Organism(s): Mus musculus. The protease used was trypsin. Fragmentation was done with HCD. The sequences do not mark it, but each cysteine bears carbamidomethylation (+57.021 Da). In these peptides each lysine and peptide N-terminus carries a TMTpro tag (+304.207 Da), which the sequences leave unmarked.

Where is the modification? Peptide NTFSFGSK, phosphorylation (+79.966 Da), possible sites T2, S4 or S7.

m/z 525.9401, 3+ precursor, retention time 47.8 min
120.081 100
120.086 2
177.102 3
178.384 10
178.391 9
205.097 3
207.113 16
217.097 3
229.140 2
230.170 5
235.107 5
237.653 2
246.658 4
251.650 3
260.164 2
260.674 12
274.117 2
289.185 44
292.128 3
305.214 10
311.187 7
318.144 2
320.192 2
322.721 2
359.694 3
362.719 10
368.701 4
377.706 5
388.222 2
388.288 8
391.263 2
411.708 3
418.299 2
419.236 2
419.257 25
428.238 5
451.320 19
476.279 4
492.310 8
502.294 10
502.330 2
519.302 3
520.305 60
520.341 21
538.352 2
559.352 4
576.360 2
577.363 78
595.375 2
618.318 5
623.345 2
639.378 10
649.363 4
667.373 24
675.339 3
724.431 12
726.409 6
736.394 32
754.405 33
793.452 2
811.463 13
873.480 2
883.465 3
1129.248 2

Agreement with y2 at 618.318, y3 at 675.339 and b4 at 754.405 is found for S7 but not for S4. b2 at 520.305, b3 at 667.373 and b4 at 754.405 will fit S7 but will not fit T2. The site of modification is S7; the peptide is NTFSFGS(ph)K.

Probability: 0.99
What each peak is: 451.320 -> y1, 618.318 -> y2, 675.339 -> y3, 411.708 -> y4 2+, 419.257 -> b1, 520.305 -> b2, 667.373 -> b3, 754.405 -> b4, 520.341 -> y2-H3PO4, 260.674 -> y2-H3PO4 2+, 577.363 -> y3-H3PO4, 289.185 -> y3-H3PO4 2+, 724.431 -> y4-H3PO4, 362.719 -> y4-H3PO4 2+, 811.463 -> y5-H3PO4, 502.294 -> b2-H2O, 649.363 -> b3-H2O, 736.394 -> b4-H2O, 883.465 -> b5-H2O, 391.263 -> a1, 492.310 -> a2, 639.378 -> a3, 726.409 -> a4, 177.102 -> internal FG-CO, 205.097 -> internal FG, 207.113 -> internal FS-CO, 217.097 -> internal FS-H2O, 235.107 -> internal FS, 274.117 -> internal SFG-H2O, 292.128 -> internal SFG, 120.081 -> F immonium, 305.214 -> tag ion